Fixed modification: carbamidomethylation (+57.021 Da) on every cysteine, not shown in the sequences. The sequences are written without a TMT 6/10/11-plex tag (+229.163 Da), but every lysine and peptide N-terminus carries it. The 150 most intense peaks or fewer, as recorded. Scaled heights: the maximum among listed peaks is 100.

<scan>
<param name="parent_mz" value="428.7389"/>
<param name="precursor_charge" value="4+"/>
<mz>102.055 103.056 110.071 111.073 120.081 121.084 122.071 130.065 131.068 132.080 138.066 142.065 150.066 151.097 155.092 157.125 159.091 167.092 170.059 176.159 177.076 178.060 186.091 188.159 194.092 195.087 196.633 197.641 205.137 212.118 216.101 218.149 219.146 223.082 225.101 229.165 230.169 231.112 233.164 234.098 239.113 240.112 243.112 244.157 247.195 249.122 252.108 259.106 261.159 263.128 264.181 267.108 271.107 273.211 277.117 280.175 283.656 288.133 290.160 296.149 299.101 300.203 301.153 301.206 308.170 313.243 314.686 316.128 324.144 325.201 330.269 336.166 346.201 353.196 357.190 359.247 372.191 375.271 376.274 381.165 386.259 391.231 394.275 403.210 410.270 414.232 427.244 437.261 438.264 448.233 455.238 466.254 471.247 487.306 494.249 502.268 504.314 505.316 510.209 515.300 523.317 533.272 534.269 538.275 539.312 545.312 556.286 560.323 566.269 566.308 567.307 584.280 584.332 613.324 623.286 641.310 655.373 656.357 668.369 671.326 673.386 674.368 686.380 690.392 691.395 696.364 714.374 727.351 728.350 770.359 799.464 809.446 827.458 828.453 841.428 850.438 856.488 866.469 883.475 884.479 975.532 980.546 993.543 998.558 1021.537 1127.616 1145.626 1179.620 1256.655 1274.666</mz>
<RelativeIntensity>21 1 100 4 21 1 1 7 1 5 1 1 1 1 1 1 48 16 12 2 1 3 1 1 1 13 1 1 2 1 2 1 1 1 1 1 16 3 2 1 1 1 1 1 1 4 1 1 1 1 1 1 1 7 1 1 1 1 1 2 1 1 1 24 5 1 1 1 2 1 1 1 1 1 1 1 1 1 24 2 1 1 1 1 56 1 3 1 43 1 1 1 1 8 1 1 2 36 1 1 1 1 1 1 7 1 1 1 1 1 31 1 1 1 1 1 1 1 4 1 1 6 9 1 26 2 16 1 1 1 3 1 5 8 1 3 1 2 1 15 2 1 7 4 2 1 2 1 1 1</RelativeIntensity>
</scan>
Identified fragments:
376.274 → y1
505.316 → y2
691.395 → y3
346.201 → y3 2+
828.453 → y4
998.558 → y6
1145.626 → y7
1274.666 → y8
471.247 → y9 3+
301.206 → b1
438.264 → b2
567.307 → b3
714.374 → b4
827.458 → b5
414.232 → b5 2+
884.479 → b6
1021.537 → b7
403.210 → b8 3+
359.247 → y1-NH3
487.306 → y2-H2O
244.157 → y2-H2O 2+
673.386 → y3-H2O
674.368 → y3-NH3
980.546 → y6-H2O
1127.616 → y7-H2O
1256.655 → y8-H2O
696.364 → b4-H2O
809.446 → b5-H2O
866.469 → b6-H2O
502.268 → b7-H2O 2+
273.211 → a1
410.270 → a2
539.312 → a3
686.380 → a4
799.464 → a5
856.488 → a6
993.543 → a7
167.092 → int. GH-CO
195.087 → int. GH
233.164 → int. FL-CO
239.113 → int. HE-CO
249.122 → int. EF-CO
259.106 → int. EF-H2O
261.159 → int. FL
267.108 → int. HE
277.117 → int. EF
288.133 → int. WE-CO
296.149 → int. HW-CO
308.170 → int. LGH
316.128 → int. WE
324.144 → int. HW
381.165 → int. GHW
455.238 → int. FLGH
494.249 → int. LGHW
510.209 → int. GHWE
102.055 → imm. E
110.071 → imm. H
120.081 → imm. F
159.091 → imm. W
230.169 → whole tag
103.056 → imm. E 13C
111.073 → imm. H 13C
121.084 → imm. F 13C
Putative peptide: AHEFLGHWEK
Estimated probability: 99%
Formula: C75[13C]8H120N18[15N]2O19
Precursor mass error: +1.0 ppm
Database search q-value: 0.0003
Organism: Nematostella vectensis
Precursor neutral mass: 1710.926 Da

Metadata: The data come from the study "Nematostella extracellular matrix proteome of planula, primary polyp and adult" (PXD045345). Sample: Nematostella vectensis. Recorded for this sample: material: decellularized mesoglea (extracellular matrix). The sample was digested using trypsin. The data come from Q Exactive.